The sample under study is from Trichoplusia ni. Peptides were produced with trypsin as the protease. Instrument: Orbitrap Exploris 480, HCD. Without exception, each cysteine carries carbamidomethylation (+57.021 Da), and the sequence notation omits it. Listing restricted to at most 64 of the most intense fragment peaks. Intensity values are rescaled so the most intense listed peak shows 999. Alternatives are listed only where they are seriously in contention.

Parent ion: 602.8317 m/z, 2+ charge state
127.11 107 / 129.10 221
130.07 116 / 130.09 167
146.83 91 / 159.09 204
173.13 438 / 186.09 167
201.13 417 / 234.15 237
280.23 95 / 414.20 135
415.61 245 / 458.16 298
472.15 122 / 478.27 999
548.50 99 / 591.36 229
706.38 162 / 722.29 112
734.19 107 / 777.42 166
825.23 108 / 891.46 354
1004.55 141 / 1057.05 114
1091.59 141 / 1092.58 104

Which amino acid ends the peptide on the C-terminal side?
Lysine, written K.

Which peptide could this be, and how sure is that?
ISINADIPFSK
Confidence: high, 99%

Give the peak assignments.
y1-H2O+ 129.10, y1-NH3+ 130.09, a2+ 173.13, int(NA) 186.09, b2+ 201.13, y2+ 234.15, int(INAD) 414.20, y4+ 478.27, y5+ 591.36, y6+ 706.38, y7+ 777.42, y8+ 891.46, y9+ 1004.55, y10+ 1091.59

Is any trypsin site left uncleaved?
No missed cleavages.

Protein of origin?
Large ribosomal subunit protein eL22 (LOC113495020, A0A7E5VM49), residues 89 to 99.